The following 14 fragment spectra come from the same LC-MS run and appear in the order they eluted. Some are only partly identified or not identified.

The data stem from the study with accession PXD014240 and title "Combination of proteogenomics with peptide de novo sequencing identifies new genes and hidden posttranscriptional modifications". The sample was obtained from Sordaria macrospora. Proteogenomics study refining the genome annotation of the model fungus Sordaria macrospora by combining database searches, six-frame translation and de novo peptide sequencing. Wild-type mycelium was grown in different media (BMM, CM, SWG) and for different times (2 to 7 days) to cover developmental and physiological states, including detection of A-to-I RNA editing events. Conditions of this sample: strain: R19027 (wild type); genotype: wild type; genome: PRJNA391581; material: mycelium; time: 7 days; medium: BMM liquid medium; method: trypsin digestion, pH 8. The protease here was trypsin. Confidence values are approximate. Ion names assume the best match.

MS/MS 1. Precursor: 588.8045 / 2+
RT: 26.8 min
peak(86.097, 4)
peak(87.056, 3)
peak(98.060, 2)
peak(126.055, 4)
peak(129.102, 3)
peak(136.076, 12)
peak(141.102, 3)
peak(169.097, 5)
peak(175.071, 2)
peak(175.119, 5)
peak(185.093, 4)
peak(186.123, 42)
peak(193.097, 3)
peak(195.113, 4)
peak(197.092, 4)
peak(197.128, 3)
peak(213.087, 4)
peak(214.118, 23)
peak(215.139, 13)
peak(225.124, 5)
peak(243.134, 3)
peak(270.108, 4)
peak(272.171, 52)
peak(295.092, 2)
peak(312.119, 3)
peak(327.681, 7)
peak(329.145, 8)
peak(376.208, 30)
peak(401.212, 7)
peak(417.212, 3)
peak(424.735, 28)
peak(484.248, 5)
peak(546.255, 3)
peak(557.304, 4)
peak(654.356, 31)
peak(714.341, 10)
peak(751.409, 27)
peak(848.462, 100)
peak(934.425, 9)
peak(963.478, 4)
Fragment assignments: 87.06 is a1, 175.12 is y1, 185.09 is internal DP-CO, 186.12 is a2, 195.11 is internal PP, 197.09 is b2-NH3, 197.13 is internal VP, 213.09 is internal DP, 214.12 is b2, 312.12 is b3-NH3, 327.68 is y6^2+, 329.15 is b3, 376.21 is y7^2+, 401.21 is y3, 424.74 is y8^2+, 557.30 is y5, 654.36 is y6, 751.41 is y7, 848.46 is y8
Top candidate: NVDPPPGVPER
ID confidence: secure

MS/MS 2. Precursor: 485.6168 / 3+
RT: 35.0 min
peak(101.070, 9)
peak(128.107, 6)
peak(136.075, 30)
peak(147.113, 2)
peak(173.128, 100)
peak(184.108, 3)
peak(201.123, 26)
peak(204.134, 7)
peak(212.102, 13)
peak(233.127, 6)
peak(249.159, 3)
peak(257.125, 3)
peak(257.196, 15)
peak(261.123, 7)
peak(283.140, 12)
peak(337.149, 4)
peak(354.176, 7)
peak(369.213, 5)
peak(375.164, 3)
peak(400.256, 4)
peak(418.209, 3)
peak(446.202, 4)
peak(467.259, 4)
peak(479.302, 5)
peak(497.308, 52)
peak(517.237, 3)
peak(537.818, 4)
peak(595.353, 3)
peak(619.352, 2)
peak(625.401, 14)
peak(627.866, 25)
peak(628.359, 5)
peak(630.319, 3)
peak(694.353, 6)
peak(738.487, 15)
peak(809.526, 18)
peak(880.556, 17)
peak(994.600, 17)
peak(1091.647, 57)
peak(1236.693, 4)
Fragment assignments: 136.08 is immonium Y, 147.11 is y1, 173.13 is a2, 184.11 is internal PN-CO, 201.12 is b2, 204.13 is y2, 212.10 is internal PN, 233.13 is internal YP-CO, 249.16 is y5^2+, 257.13 is internal NAA, 261.12 is internal YP, 283.14 is internal PNA, 354.18 is internal PNAA, 375.16 is internal YPN, 400.26 is y4, 446.20 is internal YPNA, 467.26 is internal PNAAL, 497.31 is y5, 537.82 is y11-NH3^2+, 595.35 is internal PNAALK, 619.35 is y12-NH3^2+, 625.40 is y6, 627.87 is y12^2+, 738.49 is y7, 809.53 is y8, 880.56 is y9, 994.60 is y10, 1091.65 is y11
Top candidate: TVYPNAALKPPVGK
ID confidence: secure

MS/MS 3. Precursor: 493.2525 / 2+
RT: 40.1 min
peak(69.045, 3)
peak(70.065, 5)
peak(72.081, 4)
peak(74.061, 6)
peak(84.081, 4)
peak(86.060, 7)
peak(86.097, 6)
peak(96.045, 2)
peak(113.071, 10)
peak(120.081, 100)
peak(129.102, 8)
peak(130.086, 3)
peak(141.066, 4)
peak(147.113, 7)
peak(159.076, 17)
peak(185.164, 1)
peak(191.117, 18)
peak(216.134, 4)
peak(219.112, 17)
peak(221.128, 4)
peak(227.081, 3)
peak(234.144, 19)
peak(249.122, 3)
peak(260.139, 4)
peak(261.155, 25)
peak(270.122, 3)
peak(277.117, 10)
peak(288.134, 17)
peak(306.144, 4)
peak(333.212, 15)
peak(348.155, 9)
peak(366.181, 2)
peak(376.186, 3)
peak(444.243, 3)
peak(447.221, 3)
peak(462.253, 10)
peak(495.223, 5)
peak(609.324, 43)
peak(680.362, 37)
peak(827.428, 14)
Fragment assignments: 72.08 is immonium V, 74.06 is immonium T, 84.08 is immonium K-NH3, 120.08 is immonium F, 129.10 is y1-H2O, 130.09 is y1-NH3, 141.07 is b2-H2O, 147.11 is y1, 159.08 is b2, 191.12 is internal FA-CO, 216.13 is y2-H2O, 219.11 is internal FA, 221.13 is internal TF-CO, 234.14 is y2, 249.12 is internal TF, 277.12 is internal FE, 288.13 is b3-H2O, 306.14 is b3, 333.21 is y3, 348.16 is internal AFE, 366.18 is internal FAF, 376.19 is internal FEV, 444.24 is y4-H2O, 447.22 is internal AFEV, 462.25 is y4, 495.22 is internal FAFE, 609.32 is y5, 680.36 is y6, 827.43 is y7
Top candidate: GTFAFEVSK
ID confidence: secure

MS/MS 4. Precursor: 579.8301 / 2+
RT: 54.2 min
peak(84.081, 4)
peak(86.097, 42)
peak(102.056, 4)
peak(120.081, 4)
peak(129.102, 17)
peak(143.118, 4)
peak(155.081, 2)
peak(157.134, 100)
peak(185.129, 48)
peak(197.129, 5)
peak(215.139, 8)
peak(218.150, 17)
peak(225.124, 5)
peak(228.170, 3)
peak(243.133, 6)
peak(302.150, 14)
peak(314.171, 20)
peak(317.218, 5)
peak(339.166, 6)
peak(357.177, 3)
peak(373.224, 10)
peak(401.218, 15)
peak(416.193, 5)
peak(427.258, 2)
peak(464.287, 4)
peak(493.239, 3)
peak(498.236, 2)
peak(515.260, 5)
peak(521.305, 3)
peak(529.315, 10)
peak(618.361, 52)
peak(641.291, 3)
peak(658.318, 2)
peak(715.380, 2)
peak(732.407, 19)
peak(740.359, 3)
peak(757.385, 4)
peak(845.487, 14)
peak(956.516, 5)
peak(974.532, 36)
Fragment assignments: 84.08 is immonium K-NH3, 86.10 is immonium L/I, 102.06 is immonium E, 120.08 is immonium F, 155.08 is internal PG, 157.13 is a2, 185.13 is b2, 215.14 is internal IE-CO, 218.15 is y2, 225.12 is internal IE-H2O, 228.17 is internal VK, 243.13 is internal IE, 302.15 is internal PGF, 314.17 is b3, 317.22 is y3, 339.17 is internal ELN-H2O, 357.18 is internal ELN, 401.22 is internal PGFV, 416.19 is internal NPGF, 427.26 is b4, 464.29 is y4, 521.31 is y5, 529.32 is internal PGFVK, 618.36 is y6, 715.38 is y7-NH3, 732.41 is y7, 845.49 is y8, 956.52 is y9-H2O, 974.53 is y9
Top candidate: AIELNPGFVKA
ID confidence: secure

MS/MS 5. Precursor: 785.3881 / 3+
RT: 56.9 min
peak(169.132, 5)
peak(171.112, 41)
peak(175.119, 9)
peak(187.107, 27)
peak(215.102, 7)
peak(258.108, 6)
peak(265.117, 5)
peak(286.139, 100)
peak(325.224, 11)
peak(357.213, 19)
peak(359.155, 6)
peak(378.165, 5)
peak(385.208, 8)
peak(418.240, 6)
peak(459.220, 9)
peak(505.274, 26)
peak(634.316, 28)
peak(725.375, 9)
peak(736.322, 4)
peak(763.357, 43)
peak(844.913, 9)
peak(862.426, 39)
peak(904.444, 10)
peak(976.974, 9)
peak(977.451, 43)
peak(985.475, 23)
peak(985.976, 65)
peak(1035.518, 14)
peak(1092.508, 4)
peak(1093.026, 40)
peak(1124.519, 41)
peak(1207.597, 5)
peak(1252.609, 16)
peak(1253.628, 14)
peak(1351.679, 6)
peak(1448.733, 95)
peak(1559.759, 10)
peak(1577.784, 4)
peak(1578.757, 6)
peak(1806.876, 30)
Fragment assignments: 171.11 is b2, 175.12 is y1, 187.11 is internal DV-CO, 215.10 is internal DV, 258.11 is internal QE, 265.12 is internal YT, 286.14 is b3, 325.22 is internal PVK, 357.21 is a4, 359.16 is internal TQE, 378.17 is internal DVY, 385.21 is b4, 418.24 is y4, 505.27 is y5, 634.32 is y6, 763.36 is y7, 844.91 is y15-NH3^2+, 862.43 is y8, 976.97 is y17-NH3^2+, 977.45 is y9, 985.48 is y17^2+, 1124.52 is y10, 1252.61 is y11, 1351.68 is y12, 1448.73 is y13, 1559.76 is y14-H2O, 1577.78 is y14, 1806.88 is y16
Top candidate: GIDVYTQEPVKFDVEESTAAR
ID confidence: secure

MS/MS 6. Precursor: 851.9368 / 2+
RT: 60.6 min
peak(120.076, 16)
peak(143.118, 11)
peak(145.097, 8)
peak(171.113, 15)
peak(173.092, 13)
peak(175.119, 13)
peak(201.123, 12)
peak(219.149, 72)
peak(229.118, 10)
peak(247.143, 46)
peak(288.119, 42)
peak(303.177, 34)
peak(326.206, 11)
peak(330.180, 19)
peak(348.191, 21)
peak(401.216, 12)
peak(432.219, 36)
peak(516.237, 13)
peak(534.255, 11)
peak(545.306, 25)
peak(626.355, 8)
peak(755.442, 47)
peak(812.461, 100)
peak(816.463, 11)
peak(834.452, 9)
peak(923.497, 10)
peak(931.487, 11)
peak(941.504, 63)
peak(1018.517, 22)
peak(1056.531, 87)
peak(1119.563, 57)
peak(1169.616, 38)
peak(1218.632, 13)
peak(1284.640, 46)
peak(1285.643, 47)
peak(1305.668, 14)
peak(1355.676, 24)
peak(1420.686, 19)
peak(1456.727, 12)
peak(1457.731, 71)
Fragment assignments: 145.10 is internal TA-CO, 173.09 is internal TA, 175.12 is y1, 201.12 is internal VT, 219.15 is a2, 229.12 is internal DL, 247.14 is b2, 288.12 is internal TAD, 303.18 is y2, 330.18 is b3-H2O, 348.19 is b3, 401.22 is b4-H2O, 432.22 is y3, 534.26 is b5, 545.31 is y4, 755.44 is y6, 812.46 is y7, 923.50 is y8-H2O, 941.50 is y8, 1056.53 is y9, 1169.62 is y10, 1284.64 is y11, 1285.64 is y11 isotope, 1355.68 is y12, 1456.73 is y13
Top candidate: FVTADLDEGPIIEQR
ID confidence: secure

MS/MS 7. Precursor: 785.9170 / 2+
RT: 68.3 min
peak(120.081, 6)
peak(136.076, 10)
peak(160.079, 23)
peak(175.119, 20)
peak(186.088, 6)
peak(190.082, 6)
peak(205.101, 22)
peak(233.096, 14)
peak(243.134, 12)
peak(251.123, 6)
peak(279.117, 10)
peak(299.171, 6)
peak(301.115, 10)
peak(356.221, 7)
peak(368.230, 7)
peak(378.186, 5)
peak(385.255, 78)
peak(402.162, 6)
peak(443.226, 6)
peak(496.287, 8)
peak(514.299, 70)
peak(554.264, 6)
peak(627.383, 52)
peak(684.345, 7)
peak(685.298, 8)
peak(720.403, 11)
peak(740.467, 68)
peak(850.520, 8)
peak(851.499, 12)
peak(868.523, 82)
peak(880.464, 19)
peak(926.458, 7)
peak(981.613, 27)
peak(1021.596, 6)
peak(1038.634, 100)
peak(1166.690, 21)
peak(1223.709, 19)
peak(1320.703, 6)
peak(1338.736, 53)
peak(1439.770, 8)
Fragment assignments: 175.12 is y1, 186.09 is internal GQ, 205.10 is a2, 233.10 is b2, 243.13 is internal IE, 299.17 is internal QGL, 301.12 is internal N[Deamidated]GQ, 356.22 is internal LIE, 368.23 is y3-NH3, 385.26 is y3, 402.16 is internal TN[Deamidated]GQ, 496.29 is y4-H2O, 514.30 is y4, 627.38 is y5, 685.30 is b7-H2O, 720.40 is y13^2+, 740.47 is y6, 850.52 is y7-H2O, 851.50 is y7-NH3, 868.52 is y7, 981.61 is y8, 1021.60 is y9-NH3, 1038.63 is y9, 1166.69 is y10, 1223.71 is y11, 1338.74 is y12
Top candidate: MTN[Deamidated]GQGLQLIEPLR
ID confidence: secure

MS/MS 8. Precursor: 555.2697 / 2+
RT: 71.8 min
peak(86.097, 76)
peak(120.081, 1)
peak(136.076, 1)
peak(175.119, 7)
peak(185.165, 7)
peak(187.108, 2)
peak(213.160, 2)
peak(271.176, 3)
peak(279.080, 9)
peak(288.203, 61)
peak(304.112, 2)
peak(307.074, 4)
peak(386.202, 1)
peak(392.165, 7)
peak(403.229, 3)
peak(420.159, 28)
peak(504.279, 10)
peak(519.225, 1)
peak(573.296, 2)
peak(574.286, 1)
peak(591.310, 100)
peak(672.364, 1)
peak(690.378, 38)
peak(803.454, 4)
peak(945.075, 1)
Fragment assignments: 86.10 is immonium L/I, 136.08 is immonium Y, 175.12 is y1, 185.17 is internal LV-CO, 187.11 is internal VS, 213.16 is internal LV, 271.18 is y2-NH3, 279.08 is a2, 288.20 is y2, 304.11 is internal STD, 307.07 is b2, 386.20 is y3-NH3, 392.17 is a3, 403.23 is y3, 420.16 is b3, 504.28 is y4, 519.23 is b4, 573.30 is y5-H2O, 574.29 is y5-NH3, 591.31 is y5, 672.36 is y6-H2O, 690.38 is y6, 803.45 is y7
Top candidate: C[Pyro-carbamidomethyl]YLVSTDLR
ID confidence: favoured

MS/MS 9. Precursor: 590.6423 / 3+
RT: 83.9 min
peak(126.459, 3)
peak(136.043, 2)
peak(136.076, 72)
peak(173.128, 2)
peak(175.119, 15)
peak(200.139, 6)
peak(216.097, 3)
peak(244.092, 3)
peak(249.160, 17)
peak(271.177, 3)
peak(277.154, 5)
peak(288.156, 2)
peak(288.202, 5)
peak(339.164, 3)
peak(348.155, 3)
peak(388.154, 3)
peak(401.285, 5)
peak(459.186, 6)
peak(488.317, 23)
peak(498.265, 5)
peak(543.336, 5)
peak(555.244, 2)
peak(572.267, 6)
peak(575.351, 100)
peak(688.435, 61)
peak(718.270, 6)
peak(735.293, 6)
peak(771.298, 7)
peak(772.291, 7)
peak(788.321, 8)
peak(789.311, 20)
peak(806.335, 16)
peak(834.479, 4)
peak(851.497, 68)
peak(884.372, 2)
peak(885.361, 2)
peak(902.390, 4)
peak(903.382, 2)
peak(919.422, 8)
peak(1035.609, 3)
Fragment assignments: 136.08 is immonium Y, 175.12 is y1, 216.10 is b2, 244.09 is internal DQ, 249.16 is internal IY-CO, 271.18 is y2-NH3, 277.15 is internal IY, 288.16 is internal LSS, 288.20 is y2, 401.29 is y3, 459.19 is b4, 488.32 is y4, 555.24 is b5-NH3, 572.27 is b5, 575.35 is y5, 688.44 is y6, 718.27 is b6-NH3, 735.29 is b6, 788.32 is b7-H2O, 789.31 is b7-NH3, 806.34 is b7, 834.48 is y7-NH3, 851.50 is y7, 902.39 is b8-NH3, 919.42 is b8, 1035.61 is y9
Top candidate: TNDQLM[Dioxidation]AIYLSSLIR
ID confidence: probable

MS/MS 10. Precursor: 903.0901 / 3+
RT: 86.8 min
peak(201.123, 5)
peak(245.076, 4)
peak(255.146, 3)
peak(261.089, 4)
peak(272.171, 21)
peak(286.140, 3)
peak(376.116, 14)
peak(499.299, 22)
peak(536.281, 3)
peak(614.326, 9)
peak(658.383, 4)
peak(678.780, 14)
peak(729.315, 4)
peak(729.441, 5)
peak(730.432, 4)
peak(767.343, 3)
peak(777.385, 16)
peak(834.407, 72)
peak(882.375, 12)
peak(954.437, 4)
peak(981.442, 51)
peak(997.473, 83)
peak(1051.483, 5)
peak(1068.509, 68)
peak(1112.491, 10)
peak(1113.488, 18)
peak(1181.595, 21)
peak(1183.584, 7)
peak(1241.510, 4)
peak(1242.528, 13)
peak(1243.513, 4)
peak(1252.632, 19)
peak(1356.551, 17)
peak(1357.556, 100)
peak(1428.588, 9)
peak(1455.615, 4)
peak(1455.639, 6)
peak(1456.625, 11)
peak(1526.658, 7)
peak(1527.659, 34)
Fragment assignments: 245.08 is internal ED, 255.15 is y2-NH3, 261.09 is internal ME, 272.17 is y2, 286.14 is b3, 376.12 is internal MED, 499.30 is y4, 536.28 is b5, 614.33 is y5, 678.78 is b12^2+, 767.34 is b7, 777.39 is y6, 834.41 is y7, 882.38 is b8, 981.44 is b9, 997.47 is y8, 1051.48 is y9-NH3, 1068.51 is y9, 1112.49 is b10, 1181.60 is y10, 1241.51 is b11, 1252.63 is y11, 1356.55 is b12, 1455.62 is b13, 1526.66 is b14
Top candidate: ADVLHAC[Carbamidomethyl]DVMEDVAIAYGYN[Deamidated]NLPR
ID confidence: probable

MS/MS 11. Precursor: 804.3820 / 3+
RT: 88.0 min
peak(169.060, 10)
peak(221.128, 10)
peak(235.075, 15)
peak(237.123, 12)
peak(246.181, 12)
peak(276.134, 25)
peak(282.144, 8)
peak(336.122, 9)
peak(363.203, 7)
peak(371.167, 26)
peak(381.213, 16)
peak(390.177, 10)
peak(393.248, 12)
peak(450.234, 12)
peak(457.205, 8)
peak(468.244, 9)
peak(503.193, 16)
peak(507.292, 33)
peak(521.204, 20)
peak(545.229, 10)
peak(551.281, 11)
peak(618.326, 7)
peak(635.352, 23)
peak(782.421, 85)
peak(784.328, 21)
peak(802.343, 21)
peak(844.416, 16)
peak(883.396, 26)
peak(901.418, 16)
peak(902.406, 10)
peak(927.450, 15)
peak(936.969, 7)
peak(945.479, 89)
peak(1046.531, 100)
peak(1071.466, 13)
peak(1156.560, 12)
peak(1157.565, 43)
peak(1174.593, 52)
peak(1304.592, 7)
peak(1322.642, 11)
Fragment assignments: 169.06 is b2-NH3, 235.08 is internal SM[Oxidation], 246.18 is y2, 276.13 is internal FQ, 282.14 is internal PPS, 336.12 is internal SM[Oxidation]T, 381.21 is internal PPSV, 390.18 is internal FQN, 393.25 is y3, 457.21 is b5-CH4SO, 468.24 is internal PPSVS, 503.19 is b5-H2O, 507.29 is y4, 521.20 is b5, 618.33 is y5-NH3, 635.35 is y5, 782.42 is y6, 784.33 is b8-H2O, 802.34 is b8, 883.40 is b9-H2O, 901.42 is b9, 936.97 is y16-NH3^2+, 945.48 is y7, 1046.53 is y8, 1071.47 is b11-H2O, 1157.57 is y9-NH3, 1174.59 is y9
Top candidate: GQSM[Oxidation]TPPSVSTFQTYFQNFVK as its M+1 isotope
ID confidence: favoured

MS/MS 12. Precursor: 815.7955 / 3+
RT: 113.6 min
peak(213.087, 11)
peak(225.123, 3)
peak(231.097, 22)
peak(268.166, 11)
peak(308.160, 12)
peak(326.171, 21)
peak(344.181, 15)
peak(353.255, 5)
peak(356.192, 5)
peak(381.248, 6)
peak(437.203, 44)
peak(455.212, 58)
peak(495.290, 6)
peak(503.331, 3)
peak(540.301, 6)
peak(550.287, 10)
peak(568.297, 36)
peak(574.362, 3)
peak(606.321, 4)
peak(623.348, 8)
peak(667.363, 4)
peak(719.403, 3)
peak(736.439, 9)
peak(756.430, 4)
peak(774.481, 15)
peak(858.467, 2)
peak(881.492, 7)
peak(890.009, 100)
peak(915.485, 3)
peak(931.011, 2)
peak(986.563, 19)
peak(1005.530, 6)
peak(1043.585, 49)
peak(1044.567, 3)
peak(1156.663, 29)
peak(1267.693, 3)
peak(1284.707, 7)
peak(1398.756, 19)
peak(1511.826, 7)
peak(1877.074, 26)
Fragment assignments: 213.09 is internal PD, 225.12 is b2, 231.10 is internal TE, 268.17 is internal PGI, 308.16 is b3-H2O, 326.17 is b3, 344.18 is internal LTE, 356.19 is internal LNQ, 381.25 is internal PGIL, 437.20 is b4-H2O, 455.21 is b4, 495.29 is internal PGILN, 503.33 is y4, 540.30 is a5, 550.29 is b5-H2O, 568.30 is b5, 574.36 is y5, 623.35 is internal PGILNQ, 667.36 is b6, 756.43 is y14^2+, 774.48 is y7, 881.49 is y17-NH3^2+, 890.01 is y17^2+, 986.56 is y9, 1043.59 is y10, 1156.66 is y11, 1267.69 is y12-NH3, 1284.71 is y12, 1398.76 is y13
Top candidate: [Glu->pyro-Glu]-ELTELVPGILNQLGPDSLASLRK
ID confidence: favoured

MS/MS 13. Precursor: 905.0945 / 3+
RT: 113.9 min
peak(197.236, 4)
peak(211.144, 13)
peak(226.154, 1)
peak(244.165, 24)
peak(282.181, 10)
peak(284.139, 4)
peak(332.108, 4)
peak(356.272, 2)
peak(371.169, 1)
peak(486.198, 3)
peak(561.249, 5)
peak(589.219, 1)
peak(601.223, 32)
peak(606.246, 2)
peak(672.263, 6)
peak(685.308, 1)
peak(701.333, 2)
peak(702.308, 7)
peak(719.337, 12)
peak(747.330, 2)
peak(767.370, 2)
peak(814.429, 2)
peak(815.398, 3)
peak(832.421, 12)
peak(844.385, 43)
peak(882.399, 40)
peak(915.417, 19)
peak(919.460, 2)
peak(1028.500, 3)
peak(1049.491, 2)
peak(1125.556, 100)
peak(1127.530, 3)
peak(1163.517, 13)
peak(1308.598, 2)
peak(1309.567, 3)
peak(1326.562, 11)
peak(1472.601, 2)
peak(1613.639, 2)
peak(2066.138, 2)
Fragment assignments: 211.14 is internal PL, 226.15 is y2-H2O, 244.17 is y2, 282.18 is internal PLA, 284.14 is internal PW, 332.11 is internal SED, 371.17 is internal PWS, 486.20 is internal PWSD, 561.25 is y5, 589.22 is b6-NH3, 601.22 is internal PWSDD, 606.25 is b6, 701.33 is b7-H2O, 702.31 is b7-NH3, 719.34 is b7, 747.33 is y6, 767.37 is y13-NH3^2+, 815.40 is b8-NH3, 832.42 is b8, 844.39 is y7, 915.42 is y8, 919.46 is b9, 1028.50 is y9, 1125.56 is y10, 1163.52 is b11, 1309.57 is b12-NH3, 1326.56 is b12, 1472.60 is b13-NH3
Top candidate: N[Deamidated]AGFTNIISEDYYVPLAPWSDDPK
ID confidence: uncertain
Other candidates: NAGFTN[Deamidated]IISEDYYVPLAPWSDDPK [uncertain]

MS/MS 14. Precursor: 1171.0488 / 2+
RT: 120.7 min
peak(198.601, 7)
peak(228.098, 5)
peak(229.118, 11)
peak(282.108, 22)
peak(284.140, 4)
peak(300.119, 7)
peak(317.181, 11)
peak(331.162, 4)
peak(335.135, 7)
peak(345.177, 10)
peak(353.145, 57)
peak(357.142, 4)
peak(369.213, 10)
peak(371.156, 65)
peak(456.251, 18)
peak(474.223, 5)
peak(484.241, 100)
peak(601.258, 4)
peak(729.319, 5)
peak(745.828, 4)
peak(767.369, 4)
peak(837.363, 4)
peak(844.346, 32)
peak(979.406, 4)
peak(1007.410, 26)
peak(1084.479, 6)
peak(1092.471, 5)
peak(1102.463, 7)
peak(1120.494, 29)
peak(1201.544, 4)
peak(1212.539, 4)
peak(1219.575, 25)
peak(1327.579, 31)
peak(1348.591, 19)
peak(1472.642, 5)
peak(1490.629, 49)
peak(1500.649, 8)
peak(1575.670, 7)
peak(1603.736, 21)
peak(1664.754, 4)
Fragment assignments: 229.12 is internal VE, 282.11 is b3-H2O, 284.14 is internal PW, 300.12 is b3, 345.18 is internal STGV, 353.15 is b4-H2O, 369.21 is internal PSAI, 371.16 is b4, 484.24 is b5, 601.26 is internal PWSET, 767.37 is b7, 1084.48 is b10, 1212.54 is b12, 1327.58 is b13, 1472.64 is b14-H2O, 1490.63 is b14, 1603.74 is b15
Top candidate: DPSAIPWSETGADYIVESTGVF
ID confidence: probable